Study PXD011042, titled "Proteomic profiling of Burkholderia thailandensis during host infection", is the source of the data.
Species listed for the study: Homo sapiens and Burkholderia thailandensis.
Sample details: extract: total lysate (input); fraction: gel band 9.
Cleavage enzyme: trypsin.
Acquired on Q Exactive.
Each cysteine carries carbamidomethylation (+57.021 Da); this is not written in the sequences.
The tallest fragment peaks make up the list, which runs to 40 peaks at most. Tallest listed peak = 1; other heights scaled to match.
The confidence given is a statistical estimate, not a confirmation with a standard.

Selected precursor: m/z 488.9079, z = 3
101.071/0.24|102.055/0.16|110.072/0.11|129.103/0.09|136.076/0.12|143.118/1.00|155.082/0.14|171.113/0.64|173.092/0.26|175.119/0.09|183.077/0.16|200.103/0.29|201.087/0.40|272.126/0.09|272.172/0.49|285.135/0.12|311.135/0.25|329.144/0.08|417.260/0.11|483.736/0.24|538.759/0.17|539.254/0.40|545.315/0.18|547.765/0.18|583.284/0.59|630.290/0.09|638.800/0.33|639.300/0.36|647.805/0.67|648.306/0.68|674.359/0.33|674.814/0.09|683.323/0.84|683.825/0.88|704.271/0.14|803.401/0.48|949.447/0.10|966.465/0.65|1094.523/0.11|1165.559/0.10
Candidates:
  VAEAQYEEQNRK - secure
Precursor mass error: +1.0 ppm | Intensity explained: 90% | Bond coverage: 9 of 11 | Source protein: Phasin family domain protein (C7S16_1344, A0AAW9D6K5) | Organism: Burkholderia thailandensis | Stretches of unproven order: N10-K12
Fragment annotation:
  417.260 y(3)
  545.315 y(4)
  674.359 y(5)
  803.401 y(6)
  966.465 y(7)
  483.736 y(7)++
  1094.523 y(8)
  547.765 y(8)++
  1165.559 y(9)
  583.284 y(9)++
  647.805 y(10)++
  683.323 y(11)++
  171.113 b(2)
  129.103 y(1)-H2O
  538.759 y(8)-H2O++
  539.254 y(8)-NH3++
  638.800 y(10)-H2O++
  674.814 y(11)-NH3++
  143.118 a(2)
  173.092 internal AE-CO
  183.077 internal AE-H2O
  200.103 internal AQ
  201.087 internal AE
  272.126 internal AEA
  311.135 internal EAQ-H2O
  329.144 internal EAQ
  101.071 imm. Q
  102.055 imm. E
  136.076 imm. Y
  639.300 y(10)-H2O++ 13C
  648.306 y(10)++ 13C
  683.825 y(11)++ 13C